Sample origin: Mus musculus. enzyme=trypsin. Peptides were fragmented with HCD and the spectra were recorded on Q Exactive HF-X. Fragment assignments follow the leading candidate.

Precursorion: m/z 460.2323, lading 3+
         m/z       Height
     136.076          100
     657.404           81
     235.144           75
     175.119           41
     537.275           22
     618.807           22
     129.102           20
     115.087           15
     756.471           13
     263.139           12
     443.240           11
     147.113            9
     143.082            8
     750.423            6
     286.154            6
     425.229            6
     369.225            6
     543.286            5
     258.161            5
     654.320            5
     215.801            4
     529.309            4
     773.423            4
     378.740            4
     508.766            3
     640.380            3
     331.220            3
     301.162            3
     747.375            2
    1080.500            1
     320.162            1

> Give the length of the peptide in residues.
13 amino acid residues.

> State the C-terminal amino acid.
Arginine [R].

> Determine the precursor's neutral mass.
Subtract 1.00728 from the m/z and multiply the result by 3: 1377.675 Da.

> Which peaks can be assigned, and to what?
y1 +R: 175.119
y2 +R: 331.220
y9^2: 508.766
y10^2 +G: 537.275
y11^2 +Y: 618.807
y12^2 +A: 654.320
b2 +AA: 143.082
y3-NH3: 443.240
a2: 115.087
imm Y: 136.076

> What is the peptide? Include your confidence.
AAYGNSQAVGERR, probability 99%